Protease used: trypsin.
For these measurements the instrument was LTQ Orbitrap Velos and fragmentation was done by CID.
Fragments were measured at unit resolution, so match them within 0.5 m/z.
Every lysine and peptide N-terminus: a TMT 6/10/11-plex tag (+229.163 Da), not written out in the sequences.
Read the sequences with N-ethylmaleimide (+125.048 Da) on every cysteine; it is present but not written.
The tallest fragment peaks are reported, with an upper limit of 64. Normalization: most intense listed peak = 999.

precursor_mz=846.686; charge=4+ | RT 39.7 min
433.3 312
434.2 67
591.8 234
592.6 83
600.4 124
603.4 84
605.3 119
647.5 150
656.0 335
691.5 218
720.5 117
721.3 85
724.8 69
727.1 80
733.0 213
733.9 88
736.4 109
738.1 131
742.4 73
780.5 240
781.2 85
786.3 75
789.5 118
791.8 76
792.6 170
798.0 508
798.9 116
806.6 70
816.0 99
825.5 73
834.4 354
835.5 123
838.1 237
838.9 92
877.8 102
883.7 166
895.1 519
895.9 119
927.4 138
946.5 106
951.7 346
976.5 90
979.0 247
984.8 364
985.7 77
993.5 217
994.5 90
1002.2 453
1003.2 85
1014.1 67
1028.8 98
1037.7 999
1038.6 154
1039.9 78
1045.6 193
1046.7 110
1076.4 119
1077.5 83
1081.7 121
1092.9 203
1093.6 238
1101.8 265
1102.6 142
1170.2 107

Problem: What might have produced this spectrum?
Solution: DLYVNPNHQATLGQERLPDQEMGDGK [99%]

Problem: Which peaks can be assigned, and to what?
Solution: 433.3: y2 | 434.2: y2 13C | 591.8: b8 2+ | 603.4: b3-H2O or y9 2+ | 605.3: y4 | 656.0: b9 2+ | 691.5: b10 2+ | 720.5: b4 | 727.1: b17 3+ | 736.4: y5 | 738.1: y11 2+ | 798.0: b19 3+ | 834.4: b5 | 835.5: b5 13C | 895.1: y14 2+ | 946.5: b15-H2O 2+ or b23 3+ | 951.7: y15 2+ | 976.5: y7-NH3 or y24 3+ | 984.8: b24 3+ | 993.5: y7 | 994.5: y7 13C | 1002.2: y16 2+ | 1014.1: y25 3+ | 1037.7: y17 2+ | 1045.6: b7 | 1046.7: b7 13C | 1101.8: y18 2+ | 1170.2: y19 2+